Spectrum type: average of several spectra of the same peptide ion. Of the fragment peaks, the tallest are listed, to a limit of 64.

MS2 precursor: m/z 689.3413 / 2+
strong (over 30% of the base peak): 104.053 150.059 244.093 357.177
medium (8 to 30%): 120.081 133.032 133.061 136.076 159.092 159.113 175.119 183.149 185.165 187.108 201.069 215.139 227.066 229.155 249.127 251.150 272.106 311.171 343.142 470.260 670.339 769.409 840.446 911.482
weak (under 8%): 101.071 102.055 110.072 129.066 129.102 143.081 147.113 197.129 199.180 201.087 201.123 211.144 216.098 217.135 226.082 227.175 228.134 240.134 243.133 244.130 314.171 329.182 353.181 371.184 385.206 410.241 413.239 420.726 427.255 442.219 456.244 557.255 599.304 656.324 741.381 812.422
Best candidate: DQIIEAVAAMSVM
Probability: 0.99
Next best: none
Modifications: none
Share of listed intensity explained: 58%
From protein: Large ribosomal subunit protein bL12 (rplL, P0A7K2)
Location: 6-18
Residues the ladder does not order: D1-Q2, M10-S11
Assignments: 244.093: b2, 357.177: b3, 150.059: y1, 104.053: imm. M, 159.113: SV-CO internal, 670.339: b6, 840.446: b8, 249.127: y2, 187.108: SV internal, 769.409: b7, 227.066: b2-NH3, 911.482: b9, 470.260: b4, 215.139: IE-CO internal, 314.171: IEA internal, 216.098: a2, 226.082: b2-H2O, 599.304: b5, 143.081: AA internal, 199.180: II-CO internal, 102.055: imm. E, 101.071: imm. Q, 243.133: IE internal, 413.239: IEAV internal, 227.175: II internal, 427.255: IIEA internal, 329.182: a3, 201.087: EA internal

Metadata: Sample source (organism): Escherichia coli. Fragmentation was done with HCD.